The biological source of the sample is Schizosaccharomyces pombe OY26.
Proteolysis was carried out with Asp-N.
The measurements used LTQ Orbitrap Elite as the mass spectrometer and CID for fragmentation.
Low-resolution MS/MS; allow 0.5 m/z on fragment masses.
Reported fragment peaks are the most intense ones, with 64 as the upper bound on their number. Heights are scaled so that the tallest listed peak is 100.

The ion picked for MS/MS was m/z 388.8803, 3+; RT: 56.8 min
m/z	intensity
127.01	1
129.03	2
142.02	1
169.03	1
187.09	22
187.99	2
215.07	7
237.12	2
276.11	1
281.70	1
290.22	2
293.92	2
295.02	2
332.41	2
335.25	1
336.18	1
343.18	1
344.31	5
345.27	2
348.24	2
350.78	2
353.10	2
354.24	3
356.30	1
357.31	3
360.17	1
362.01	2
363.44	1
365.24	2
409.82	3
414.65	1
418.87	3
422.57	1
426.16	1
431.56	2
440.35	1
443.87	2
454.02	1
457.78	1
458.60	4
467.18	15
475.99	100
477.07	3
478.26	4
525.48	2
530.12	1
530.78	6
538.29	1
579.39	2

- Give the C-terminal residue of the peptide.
  Alanine (A)

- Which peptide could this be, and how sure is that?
  1) DVNEKTIKFA: confident

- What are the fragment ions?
  a2: 187.09
b2: 215.07
y2: 237.12
y5++: 290.22
b6++: 344.31
y6++: 354.24
y7-H2O++: 409.82
y7++: 418.87
y8-NH3++ or y8-H2O++: 467.18
y8++: 475.99
y4: 478.26
y9++: 525.48
y5: 579.39

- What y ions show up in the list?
  y2, y4, y5, y6, y7, y8 and y9.

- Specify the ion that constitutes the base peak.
  The peak at m/z 475.99 comes from y8++, that is, the last 8 residues (NEKTIKFA), charge 2+.

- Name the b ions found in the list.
  b2 and b6.